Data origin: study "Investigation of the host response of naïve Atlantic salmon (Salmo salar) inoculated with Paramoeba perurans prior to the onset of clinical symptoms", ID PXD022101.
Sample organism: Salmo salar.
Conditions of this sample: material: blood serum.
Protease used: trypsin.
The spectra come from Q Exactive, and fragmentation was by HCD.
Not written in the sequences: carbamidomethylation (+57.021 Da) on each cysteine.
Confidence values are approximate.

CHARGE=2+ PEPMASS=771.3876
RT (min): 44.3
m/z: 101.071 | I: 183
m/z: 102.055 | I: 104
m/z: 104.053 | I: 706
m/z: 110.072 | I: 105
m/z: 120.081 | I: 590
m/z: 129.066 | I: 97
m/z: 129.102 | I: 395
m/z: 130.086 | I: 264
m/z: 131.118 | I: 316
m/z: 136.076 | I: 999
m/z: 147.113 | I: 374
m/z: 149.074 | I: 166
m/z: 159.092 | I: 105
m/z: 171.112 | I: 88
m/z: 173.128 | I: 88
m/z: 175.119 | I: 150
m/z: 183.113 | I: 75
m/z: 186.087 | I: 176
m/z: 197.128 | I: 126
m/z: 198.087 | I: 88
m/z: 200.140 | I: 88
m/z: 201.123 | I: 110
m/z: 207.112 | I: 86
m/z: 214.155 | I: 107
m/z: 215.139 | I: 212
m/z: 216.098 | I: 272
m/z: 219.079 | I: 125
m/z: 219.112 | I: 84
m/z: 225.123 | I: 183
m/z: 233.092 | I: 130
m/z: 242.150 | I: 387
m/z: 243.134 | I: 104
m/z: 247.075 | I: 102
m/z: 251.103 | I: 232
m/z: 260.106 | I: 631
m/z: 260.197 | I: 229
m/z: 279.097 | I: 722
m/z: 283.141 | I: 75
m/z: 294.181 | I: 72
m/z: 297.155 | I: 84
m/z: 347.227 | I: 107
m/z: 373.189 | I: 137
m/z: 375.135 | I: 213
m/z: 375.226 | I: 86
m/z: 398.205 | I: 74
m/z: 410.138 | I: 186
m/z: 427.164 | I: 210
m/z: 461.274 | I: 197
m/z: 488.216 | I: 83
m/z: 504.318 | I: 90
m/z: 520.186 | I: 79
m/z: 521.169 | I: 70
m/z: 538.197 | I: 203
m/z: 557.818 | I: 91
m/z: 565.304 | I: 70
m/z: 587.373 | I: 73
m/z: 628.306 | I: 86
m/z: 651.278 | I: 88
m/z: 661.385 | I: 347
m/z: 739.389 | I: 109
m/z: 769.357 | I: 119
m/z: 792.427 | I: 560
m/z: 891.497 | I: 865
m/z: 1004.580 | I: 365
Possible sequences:
  YDMQIVMSLNTVK [99%]
PTMs: none
Explained intensity: 69%
Protein: Apolipoprotein B-100 (LOC106571178, A0A1S3M854)
Location: 2446-2458
Protein's organism: Salmo salar
Residues whose order the peaks leave open: Y1-D2, S8-L9, T11-V12
Peak assignments: 101.07: imm. Q | 104.05: imm. M | 129.10: y1-H2O | 130.09: y1-NH3 | 136.08: imm. Y | 147.11: y1 | 173.13: int. SL-CO | 183.11: int. SL-H2O | 198.09: int. NT-H2O | 201.12: int. SL | 214.16: int. QI-CO | 216.10: int. NT | 219.08: int. MS | 242.15: int. QI | 247.08: int. DM | 251.10: a2 | 260.11: int. MQ | 279.10: b2 | 347.23: y3 | 373.19: int. MQI | 375.14: int. DMQ | 410.14: b3 | 461.27: y4 | 488.22: int. DMQI | 520.19: b4-H2O | 521.17: b4-NH3 | 538.20: b4 | 557.82: y10-H2O²⁺ | 651.28: b5 | 661.39: y6 | 792.43: y7 | 891.50: y8 | 1004.58: y9